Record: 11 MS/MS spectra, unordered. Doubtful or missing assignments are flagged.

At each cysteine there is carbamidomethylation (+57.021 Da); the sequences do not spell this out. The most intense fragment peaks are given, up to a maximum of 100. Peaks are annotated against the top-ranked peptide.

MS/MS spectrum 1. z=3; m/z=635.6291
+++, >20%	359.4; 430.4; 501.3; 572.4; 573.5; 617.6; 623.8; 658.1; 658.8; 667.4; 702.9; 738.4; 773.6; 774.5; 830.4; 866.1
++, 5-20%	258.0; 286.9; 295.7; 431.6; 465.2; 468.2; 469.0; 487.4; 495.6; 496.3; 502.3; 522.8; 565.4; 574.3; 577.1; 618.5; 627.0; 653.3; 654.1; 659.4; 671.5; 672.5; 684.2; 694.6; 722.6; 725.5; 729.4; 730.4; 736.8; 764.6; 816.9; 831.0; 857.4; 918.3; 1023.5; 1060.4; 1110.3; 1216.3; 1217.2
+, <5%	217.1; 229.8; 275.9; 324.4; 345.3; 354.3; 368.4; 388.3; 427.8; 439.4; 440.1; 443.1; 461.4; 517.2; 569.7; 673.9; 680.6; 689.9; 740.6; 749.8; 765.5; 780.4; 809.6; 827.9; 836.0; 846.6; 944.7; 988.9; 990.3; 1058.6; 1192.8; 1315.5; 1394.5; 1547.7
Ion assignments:
mz,ion
359.4,y3
430.4,y4
501.3,y5
572.4,y6
286.9,y6++
671.5,y7
468.2,b4
918.3,b8
1060.4,b10
702.9,b14++
738.4,b15++
830.4,b17++
866.1,b18++
740.6,y8-H2O
684.2,b6-H2O
565.4,b11-H2O++
1315.5,b13-H2O
658.1,b13-H2O++
654.1,b14-H3PO4++
729.4,b15-H2O++
816.9,b18-H3PO4++
431.6,y4 iso1
469.0,b4 iso1
502.3,y5 iso1
573.5,y6 iso1
Leading candidate: T[+79.9663]QSASFTDAASSVAAAIAR, possible; or TQS[+79.9663]ASFTDAASSVAAAIAR, unlikely; or TQSAS[+79.9663]FTDAASSVAAAIAR, unlikely
The peaks do not settle the modification site.

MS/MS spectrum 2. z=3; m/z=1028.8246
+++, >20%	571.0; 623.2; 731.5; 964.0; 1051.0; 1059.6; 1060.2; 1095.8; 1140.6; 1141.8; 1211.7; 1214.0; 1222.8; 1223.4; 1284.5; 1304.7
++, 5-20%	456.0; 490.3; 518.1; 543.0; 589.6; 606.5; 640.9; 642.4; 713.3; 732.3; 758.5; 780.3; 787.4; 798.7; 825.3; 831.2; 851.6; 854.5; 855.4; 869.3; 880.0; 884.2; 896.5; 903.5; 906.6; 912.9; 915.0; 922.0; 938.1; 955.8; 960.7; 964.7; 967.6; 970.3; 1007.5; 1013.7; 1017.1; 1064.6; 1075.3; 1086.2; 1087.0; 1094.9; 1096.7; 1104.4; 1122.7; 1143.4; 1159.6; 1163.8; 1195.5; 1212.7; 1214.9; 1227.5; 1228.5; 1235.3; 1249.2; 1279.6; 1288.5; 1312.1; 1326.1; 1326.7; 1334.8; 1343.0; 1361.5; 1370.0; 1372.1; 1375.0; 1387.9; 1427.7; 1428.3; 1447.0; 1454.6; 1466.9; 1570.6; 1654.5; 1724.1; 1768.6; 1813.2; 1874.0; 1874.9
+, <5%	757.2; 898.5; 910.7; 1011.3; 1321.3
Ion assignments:
mz,ion
518.1,y5
1140.6,y12
571.0,y12++
1211.7,y13
606.5,y13++
831.2,y18++
1011.3,y22++
1059.6,y23++
1222.8,y27++
825.3,b8
896.5,b9
1064.6,b11
1874.0,b20
1284.5,b28++
1334.8,b29++
642.4,y7-H2O
1122.7,y12-H2O
1086.2,y24-H2O++
623.2,b6-H2O
869.3,b10-H3PO4
1326.7,b15-H3PO4
1454.6,b17-H3PO4
964.0,b21-H2O++
1235.3,b28-H3PO4++
1447.0,b32-H2O++
731.5,y8 or y15++
967.6,y21++ or b10
1212.7,y13 iso1
1874.9,b20 iso1
Leading candidate: STS[+79.9663]ATLPSAAPSTATGAASYAPAQLAAATANGR, unlikely; or S[+79.9663]TSATLPSAAPSTATGAASYAPAQLAAATANGR, unlikely; or ST[+79.9663]SATLPSAAPSTATGAASYAPAQLAAATANGR, unlikely
The peaks do not settle the modification site.

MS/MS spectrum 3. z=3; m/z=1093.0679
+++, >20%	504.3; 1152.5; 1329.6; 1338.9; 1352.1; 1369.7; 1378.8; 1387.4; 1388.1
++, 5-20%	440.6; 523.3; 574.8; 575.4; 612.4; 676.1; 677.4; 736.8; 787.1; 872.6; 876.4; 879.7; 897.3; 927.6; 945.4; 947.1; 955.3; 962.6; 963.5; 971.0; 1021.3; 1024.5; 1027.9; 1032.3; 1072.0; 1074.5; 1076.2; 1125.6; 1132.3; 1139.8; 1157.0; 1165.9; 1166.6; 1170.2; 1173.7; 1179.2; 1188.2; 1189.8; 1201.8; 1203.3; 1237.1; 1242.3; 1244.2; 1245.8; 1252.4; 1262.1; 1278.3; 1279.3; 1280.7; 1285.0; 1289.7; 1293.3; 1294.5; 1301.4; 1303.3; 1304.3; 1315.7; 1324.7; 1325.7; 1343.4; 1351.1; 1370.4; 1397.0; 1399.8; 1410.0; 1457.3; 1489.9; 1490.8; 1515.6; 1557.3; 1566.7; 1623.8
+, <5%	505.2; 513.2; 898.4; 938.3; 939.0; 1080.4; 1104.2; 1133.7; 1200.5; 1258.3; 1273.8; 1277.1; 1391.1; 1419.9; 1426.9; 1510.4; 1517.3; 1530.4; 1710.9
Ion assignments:
mz,ion
504.3,y4
575.4,y5
876.4,y8
1280.7,y21++
955.3,b15++
1165.9,b18++
1201.8,b19++
1237.1,b20++
1301.4,b21++
1352.1,b22++
1387.4,b23++
1027.9,b16-H2O++
1152.5,b19-H3PO4++
1188.2,b20-H3PO4++
1252.4,b21-H3PO4++
1303.3,b22-H3PO4++
1338.9,b23-H3PO4++
1378.8,b23-H2O++
1517.3,b26-H3PO4++
505.2,y4 iso1
Leading candidate: T[+79.9663]VYGGCDHYYS[+79.9663]DSDEYEEAAETAPM[+15.9949]IK, unlikely; or T[+79.9663]VYGGCDHYYSDS[+79.9663]DEYEEAAETAPM[+15.9949]IK, unlikely; or T[+79.9663]VY[+79.9663]GGCDHYYSDSDEYEEAAETAPM[+15.9949]IK, unlikely; or TVYGGCDHY[+79.9663]YS[+79.9663]DSDEYEEAAETAPM[+15.9949]IK, unlikely
The peaks do not settle the modification site.

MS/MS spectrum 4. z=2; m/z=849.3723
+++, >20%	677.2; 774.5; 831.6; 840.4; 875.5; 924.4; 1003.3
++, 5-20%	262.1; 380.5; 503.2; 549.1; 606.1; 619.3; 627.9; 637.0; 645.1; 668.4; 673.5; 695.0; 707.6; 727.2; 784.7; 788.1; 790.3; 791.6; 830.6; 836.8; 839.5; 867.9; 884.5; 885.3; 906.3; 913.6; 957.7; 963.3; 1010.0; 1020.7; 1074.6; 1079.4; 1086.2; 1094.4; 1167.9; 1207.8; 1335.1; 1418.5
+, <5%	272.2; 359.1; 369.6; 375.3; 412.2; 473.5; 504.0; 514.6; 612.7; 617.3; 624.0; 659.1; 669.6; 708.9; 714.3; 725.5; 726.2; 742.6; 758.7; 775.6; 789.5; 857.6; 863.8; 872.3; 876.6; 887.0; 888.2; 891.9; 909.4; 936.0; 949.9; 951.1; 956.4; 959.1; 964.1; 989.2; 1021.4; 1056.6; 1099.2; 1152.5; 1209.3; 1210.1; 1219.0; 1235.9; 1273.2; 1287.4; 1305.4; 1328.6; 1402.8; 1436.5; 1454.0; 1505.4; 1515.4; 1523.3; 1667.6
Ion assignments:
mz,ion
262.1,y2
375.3,y3
774.5,y7
875.5,y8
1074.6,y10
784.7,y14++
695.0,b6
924.4,b8
1021.4,b9
1056.6,y10-H2O
606.1,b5-H2O
725.5,b7-H3PO4
906.3,b8-H2O
1305.4,b12-H2O
1418.5,b13-H2O
677.2,y6 or b6-H2O
1003.3,b9-H2O or y9
840.4,precursor-H2O++
775.6,y7 iso1
876.6,y8 iso1
Leading candidate: [+42.0106]-SDT[+79.9663]PTAQTPQSSISR, probable

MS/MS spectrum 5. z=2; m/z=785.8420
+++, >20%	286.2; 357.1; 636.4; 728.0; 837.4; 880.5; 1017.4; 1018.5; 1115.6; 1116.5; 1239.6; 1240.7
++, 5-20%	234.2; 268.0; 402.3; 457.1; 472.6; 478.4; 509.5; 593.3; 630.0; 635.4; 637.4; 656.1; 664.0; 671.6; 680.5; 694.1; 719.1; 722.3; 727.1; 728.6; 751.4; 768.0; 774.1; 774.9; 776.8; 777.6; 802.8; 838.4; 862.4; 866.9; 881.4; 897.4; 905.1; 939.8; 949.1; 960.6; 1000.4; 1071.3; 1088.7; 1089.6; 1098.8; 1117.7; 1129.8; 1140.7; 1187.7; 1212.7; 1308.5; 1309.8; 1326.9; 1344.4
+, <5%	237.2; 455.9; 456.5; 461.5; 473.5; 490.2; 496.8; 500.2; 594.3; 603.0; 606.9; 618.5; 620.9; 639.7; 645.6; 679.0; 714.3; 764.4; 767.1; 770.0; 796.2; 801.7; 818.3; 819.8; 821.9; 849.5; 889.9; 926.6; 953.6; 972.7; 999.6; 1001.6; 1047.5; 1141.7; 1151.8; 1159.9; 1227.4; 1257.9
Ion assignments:
mz,ion
234.2,y2
500.2,y4
849.5,y7
1115.6,y9
286.2,b3
357.1,b4
593.3,b6
722.3,b7
837.4,b8
1000.4,b9
1071.3,b10
402.3,y4-H3PO4
636.4,y6-H3PO4
751.4,y7-H3PO4
880.5,y8-H3PO4
1017.4,y9-H3PO4
509.5,y9-H3PO4++
1187.7,y11-H3PO4
680.5,y13-H3PO4++
268.0,b3-H2O
1140.7,b11-H3PO4
1239.6,b12-H3PO4
664.0,b13-H3PO4++
776.8,precursor-H2O++
637.4,y6-H3PO4 iso1
838.4,b8 iso1
881.4,y8-H3PO4 iso1
1001.6,b9 iso1
1018.5,y9-H3PO4 iso1
1141.7,b11-H3PO4 iso1
1240.7,b12-H3PO4 iso1
Leading candidate: [+42.0106]-ATAAVHEDYAS[+79.9663]VSK, likely; or [+42.0106]-ATAAVHEDYASVS[+79.9663]K, unlikely
The peaks do not settle the modification site.

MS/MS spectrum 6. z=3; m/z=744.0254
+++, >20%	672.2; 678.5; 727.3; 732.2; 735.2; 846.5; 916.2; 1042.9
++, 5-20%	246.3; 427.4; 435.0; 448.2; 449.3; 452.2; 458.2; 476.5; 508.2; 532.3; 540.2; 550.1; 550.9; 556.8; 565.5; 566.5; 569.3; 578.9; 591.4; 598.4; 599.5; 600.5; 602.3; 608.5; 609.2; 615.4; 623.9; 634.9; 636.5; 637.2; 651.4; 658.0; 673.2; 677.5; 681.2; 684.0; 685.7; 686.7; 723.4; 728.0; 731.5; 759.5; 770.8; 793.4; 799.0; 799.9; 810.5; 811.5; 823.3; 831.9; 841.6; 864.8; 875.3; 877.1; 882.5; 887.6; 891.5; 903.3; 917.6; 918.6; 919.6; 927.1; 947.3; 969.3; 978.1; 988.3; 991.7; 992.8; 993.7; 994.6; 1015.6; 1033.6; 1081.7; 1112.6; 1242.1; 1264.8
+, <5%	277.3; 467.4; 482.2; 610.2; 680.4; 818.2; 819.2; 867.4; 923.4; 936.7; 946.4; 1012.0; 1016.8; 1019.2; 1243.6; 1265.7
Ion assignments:
mz,ion
246.3,y2
672.2,y6
759.5,y7
846.5,y8
917.6,y9
988.3,y10
678.5,y14++
891.5,y18++
927.1,y19++
946.4,b9
1042.9,b21++
831.9,y17-H2O++
882.5,y18-H2O++
452.2,b5-H3PO4
532.3,b5-H2O
608.5,b13-H3PO4++
684.0,b14-H2O++
1015.6,a10
550.1,y11-H2O++ or b5
673.2,y6 iso1
Leading candidate: S[+79.9663]PLATPVEAPAQAASSPEAEVK, probable; or SPLAT[+79.9663]PVEAPAQAASSPEAEVK, unlikely
The peaks do not settle the modification site.

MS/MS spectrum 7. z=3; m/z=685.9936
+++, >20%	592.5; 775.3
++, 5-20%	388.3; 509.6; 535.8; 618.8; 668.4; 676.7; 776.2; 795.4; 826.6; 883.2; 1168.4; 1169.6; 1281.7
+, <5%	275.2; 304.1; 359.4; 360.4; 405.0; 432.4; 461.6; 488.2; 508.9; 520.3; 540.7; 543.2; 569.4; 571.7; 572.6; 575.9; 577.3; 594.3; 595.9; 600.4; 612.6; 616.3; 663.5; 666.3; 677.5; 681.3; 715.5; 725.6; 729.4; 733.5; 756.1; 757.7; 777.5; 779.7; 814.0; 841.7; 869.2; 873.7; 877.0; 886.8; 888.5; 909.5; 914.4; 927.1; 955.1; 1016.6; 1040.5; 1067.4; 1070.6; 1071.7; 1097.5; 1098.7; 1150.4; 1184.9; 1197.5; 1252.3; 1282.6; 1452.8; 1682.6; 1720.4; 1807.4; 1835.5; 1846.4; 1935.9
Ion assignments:
mz,ion
304.1,y5++
775.3,y7
388.3,y7++
888.5,y8
1016.6,y10
508.9,y10++
826.6,y17++
883.2,y18++
405.0,b4
1040.5,b11
1097.5,b12
1168.4,b13
1281.7,b14
1070.6,b13-H3PO4
535.8,b13-H3PO4++
575.9,b13-H2O++
592.5,b14-H3PO4++
676.7,b16-H3PO4++ or y14-H2O++
776.2,y7 iso1
1071.7,b13-H3PO4 iso1
1282.6,b14 iso1
Leading candidate: GSFIS[+79.9663]GGLGALGALPAPAS[+79.9663]PR, confident

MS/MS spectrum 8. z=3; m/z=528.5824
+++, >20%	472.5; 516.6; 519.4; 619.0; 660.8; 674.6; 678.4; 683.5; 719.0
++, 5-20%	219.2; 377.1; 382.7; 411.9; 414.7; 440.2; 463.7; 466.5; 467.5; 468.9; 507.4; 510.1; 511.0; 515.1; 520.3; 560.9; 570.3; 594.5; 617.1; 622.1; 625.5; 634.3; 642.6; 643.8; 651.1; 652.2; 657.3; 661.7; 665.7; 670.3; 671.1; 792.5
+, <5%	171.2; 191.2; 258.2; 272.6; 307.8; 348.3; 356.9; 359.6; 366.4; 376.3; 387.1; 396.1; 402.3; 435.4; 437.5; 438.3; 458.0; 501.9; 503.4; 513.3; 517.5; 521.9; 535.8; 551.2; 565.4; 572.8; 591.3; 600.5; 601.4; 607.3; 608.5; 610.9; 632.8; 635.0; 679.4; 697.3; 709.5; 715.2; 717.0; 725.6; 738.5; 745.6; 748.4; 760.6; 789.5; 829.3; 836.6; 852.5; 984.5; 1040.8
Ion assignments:
mz,ion
852.5,y7
619.0,y11++
683.5,y12++
719.0,y13++
219.2,b2
829.3,b8
258.2,y2-H2O
657.3,y6-H3PO4
634.3,y12-H3PO4++
191.2,a2
570.3,y10++ or y5-H3PO4
670.3,b13-H3PO4++ or y13-H3PO4++
Leading candidate: FAEPVSTPSKS[+79.9663]PEK, likely; or FAEPVSTPS[+79.9663]KSPEK, unlikely; or FAEPVS[+79.9663]TPSKSPEK, unlikely
The peaks do not settle the modification site.

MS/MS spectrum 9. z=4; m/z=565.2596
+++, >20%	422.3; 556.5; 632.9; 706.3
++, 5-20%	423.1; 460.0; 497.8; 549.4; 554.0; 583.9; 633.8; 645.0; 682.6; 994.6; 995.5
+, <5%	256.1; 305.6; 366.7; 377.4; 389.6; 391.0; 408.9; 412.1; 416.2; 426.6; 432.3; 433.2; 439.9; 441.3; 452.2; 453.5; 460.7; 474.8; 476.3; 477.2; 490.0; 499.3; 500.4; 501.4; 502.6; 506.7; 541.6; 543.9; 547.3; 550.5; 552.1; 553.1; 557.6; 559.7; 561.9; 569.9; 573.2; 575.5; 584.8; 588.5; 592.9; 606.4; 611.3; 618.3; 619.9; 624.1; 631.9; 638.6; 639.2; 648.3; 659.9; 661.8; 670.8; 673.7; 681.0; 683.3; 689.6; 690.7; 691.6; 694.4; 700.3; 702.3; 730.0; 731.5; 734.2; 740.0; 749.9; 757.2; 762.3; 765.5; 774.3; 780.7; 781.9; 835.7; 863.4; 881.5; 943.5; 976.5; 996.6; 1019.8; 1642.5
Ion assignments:
mz,ion
632.9,y12++
422.3,y12+++
460.0,y13+++
645.0,y18+++
682.6,y19+++
706.3,y20+++
881.5,b9
441.3,b9++
994.6,b10
497.8,b10++
583.9,y12-H3PO4++
976.5,b10-H2O
995.5,b10 iso1
Leading candidate: AAALTHQSTLPS[+79.9663]PSGGSSDHTR, probable

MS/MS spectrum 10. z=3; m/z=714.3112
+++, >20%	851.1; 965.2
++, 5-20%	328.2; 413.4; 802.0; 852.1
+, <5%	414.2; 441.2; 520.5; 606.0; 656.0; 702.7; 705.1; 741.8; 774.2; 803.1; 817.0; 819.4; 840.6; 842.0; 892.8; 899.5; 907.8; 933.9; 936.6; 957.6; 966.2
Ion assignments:
mz,ion
705.1,y5
774.2,y13++
851.1,y15++
907.8,y16++
965.2,y17++
328.2,b3
441.2,b4
842.0,y15-H2O++
802.0,y15-H3PO4++ or y14++
Leading candidate: LVDIPGGDDETPARSS[+79.9663]M[+15.9949]ER, possible; or LVDIPGGDDETPARS[+79.9663]SM[+15.9949]ER, unlikely; or LVDIPGGDDET[+79.9663]PARSSM[+15.9949]ER, unlikely
The peaks do not settle the modification site.

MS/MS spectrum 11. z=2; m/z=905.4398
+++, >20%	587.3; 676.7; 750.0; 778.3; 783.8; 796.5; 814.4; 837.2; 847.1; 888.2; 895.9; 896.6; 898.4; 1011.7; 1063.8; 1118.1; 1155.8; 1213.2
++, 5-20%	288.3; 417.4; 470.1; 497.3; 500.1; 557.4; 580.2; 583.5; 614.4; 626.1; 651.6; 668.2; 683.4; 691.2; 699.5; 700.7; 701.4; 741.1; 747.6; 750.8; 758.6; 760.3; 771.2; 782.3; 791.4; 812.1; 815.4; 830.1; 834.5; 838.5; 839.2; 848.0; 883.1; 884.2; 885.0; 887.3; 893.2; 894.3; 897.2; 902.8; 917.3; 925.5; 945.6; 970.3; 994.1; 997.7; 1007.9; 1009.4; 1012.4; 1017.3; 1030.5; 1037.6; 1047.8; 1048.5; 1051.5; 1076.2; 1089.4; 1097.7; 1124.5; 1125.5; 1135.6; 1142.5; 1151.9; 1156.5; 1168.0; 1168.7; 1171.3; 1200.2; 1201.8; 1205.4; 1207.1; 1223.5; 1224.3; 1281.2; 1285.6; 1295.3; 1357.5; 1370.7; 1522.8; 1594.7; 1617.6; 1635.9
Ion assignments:
mz,ion
288.3,y2
417.4,y3
587.3,y5
700.7,y6
898.4,y8
1011.7,y9
1155.8,y11
1213.2,y12
1370.7,y14
750.0,y16++
497.3,b6
1009.4,b12
1223.5,b14
1522.8,b17
1635.9,b18
683.4,y6-NH3
500.1,b7-H3PO4
580.2,b7-H2O
557.4,b8-H3PO4
614.4,b9-H3PO4
814.4,b11-H3PO4
1012.4,b13-H3PO4
1125.5,b14-H3PO4
1205.4,b14-H2O
896.6,precursor-H2O++
815.4,b11-H3PO4 iso1
Leading candidate: S[+79.9663]GSGAGTGGSLPTLGLEIR, possible; or SGS[+79.9663]GAGTGGSLPTLGLEIR, possible
The peaks do not settle the modification site.

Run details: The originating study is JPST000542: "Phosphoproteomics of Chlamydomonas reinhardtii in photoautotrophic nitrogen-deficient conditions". The proteins underwent trypsin digestion. Acquisition instrument: LTQ Orbitrap. MS2 resolution: low (0.5 m/z tolerance).